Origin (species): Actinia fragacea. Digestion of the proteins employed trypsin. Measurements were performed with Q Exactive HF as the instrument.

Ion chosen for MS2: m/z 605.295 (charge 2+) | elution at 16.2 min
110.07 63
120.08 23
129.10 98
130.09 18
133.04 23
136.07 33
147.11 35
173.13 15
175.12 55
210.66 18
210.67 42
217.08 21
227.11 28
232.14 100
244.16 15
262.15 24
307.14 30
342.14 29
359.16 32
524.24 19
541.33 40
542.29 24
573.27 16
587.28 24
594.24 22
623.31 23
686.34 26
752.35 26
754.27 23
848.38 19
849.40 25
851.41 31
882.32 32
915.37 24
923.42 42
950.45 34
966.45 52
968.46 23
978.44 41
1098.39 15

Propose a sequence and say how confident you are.
SRDVEVYEGR - high

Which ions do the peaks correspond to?
175.12 (y1 +R), 232.14 (y2 +G), 524.24 (y4 +YE), 623.31 (y5 +V), 752.35 (y6 +E), 851.41 (y7 +V), 966.45 (y8 +D), 359.16 (b3 +SRD), 587.28 (b5 +VE), 686.34 (b6 +V), 849.40 (b7 +Y), 978.44 (b8 +E), 227.11 (b2-NH3), 342.14 (b3-NH3), 950.45 (a8), 136.07 (immonium Y)

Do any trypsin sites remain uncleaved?
1 altogether: after R2.